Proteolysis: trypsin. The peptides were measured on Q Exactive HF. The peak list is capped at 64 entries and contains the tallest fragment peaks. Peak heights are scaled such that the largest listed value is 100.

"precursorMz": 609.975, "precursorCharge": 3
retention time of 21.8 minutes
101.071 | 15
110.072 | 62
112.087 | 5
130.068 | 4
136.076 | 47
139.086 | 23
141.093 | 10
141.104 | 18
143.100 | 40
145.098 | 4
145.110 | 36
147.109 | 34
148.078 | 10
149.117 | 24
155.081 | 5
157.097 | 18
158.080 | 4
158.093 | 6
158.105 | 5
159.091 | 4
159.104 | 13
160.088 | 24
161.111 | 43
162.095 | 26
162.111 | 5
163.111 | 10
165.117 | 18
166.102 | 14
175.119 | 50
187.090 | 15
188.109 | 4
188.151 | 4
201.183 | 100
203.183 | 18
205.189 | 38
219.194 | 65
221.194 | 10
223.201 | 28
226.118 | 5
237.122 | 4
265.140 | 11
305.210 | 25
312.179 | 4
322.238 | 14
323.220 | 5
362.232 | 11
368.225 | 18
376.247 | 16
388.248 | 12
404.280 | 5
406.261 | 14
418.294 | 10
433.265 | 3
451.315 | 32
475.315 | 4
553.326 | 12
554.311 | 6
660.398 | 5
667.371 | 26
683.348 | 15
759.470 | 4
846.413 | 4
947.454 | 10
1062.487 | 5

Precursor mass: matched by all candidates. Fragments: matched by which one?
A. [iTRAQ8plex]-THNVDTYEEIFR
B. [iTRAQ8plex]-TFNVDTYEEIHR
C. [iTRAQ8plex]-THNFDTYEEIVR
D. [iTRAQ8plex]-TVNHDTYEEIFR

B, [iTRAQ8plex]-TFNVDTYEEIHR.

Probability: 0.99
Assignments: 175.12 [y1] | 312.18 [y2] | 554.31 [y4] | 683.35 [y5] | 846.41 [y6] | 947.45 [y7] | 1062.49 [y8] | 406.26 [b1] | 553.33 [b2] | 667.37 [b3] | 158.09 [y1-17] | 148.08 [y2-17^2+] | 110.07 [imm H] | 112.09 [imm R-17] | 136.08 [imm Y]